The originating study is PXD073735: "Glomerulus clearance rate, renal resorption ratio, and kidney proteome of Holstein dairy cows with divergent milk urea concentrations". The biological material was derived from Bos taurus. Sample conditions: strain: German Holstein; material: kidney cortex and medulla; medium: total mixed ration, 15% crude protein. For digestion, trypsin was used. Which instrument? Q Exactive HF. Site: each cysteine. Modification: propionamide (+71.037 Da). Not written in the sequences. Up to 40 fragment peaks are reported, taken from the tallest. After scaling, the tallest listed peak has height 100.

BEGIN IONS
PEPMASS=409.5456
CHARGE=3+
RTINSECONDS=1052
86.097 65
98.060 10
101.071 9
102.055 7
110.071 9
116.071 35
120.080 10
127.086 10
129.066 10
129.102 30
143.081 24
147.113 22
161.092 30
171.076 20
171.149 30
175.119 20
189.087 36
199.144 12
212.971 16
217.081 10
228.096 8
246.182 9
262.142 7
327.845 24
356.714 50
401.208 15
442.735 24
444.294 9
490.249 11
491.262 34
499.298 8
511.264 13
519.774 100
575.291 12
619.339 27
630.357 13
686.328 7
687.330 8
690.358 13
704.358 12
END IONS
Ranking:
1. STGPGDGRPNLR, 99%
Chemical formula: C49H83N19O18 | Mass error: -1.1 ppm | Intensity explained: 53% | Bonds covered: 6 of 11 | Taxon: Bos taurus | Residues whose order the peaks leave open: S1-T2, G5-D6, G7-R8, P9-L11
Matched peaks: {"86.097": "imm(L/I)", "161.092": "a2", "171.076": "b2-H2O", "175.119": "y1", "189.087": "b2", "228.096": "b3-H2O", "327.845": "y9+++", "356.714": "y6++", "442.735": "y8++", "491.262": "y9++", "499.298": "y4", "511.264": "y10-NH3++", "519.774": "y10++"}